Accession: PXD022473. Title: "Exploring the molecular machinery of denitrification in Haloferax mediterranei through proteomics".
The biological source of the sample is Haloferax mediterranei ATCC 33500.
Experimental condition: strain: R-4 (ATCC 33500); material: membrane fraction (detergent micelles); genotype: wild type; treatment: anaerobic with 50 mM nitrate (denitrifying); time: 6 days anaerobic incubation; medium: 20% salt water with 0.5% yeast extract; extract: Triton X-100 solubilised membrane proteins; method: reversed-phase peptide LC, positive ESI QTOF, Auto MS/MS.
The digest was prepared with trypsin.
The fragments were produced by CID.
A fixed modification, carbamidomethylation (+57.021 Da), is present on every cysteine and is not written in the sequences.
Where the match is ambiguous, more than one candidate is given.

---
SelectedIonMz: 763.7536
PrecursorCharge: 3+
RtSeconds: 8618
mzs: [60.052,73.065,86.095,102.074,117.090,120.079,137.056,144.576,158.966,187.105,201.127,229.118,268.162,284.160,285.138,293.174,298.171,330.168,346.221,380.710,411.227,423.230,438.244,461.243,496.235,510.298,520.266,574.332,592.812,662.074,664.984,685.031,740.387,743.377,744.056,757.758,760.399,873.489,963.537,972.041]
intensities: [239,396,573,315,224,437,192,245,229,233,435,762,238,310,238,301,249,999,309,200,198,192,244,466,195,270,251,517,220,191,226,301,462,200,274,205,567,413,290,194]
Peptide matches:
1. DLTPIEATFLTTLIWLDK[+43.0058]R | weak, 40%
Observed mass: 2288.239 Da
Assigned peaks: 86.095 [immonium L/I]; 120.079 [immonium F]; 201.127 [a2]; 229.118 [b2]; 330.168 [b3]; 346.221 [y2]; 380.710 [y5^2]; 411.227 [internal PIEA]; 461.243 [y3]; 574.332 [y4]; 740.387 [b7]; 743.377 [y5-17]; 757.758 [prec-18^3]; 760.399 [y5]; 873.489 [y6]; 972.041 [y16-17^2]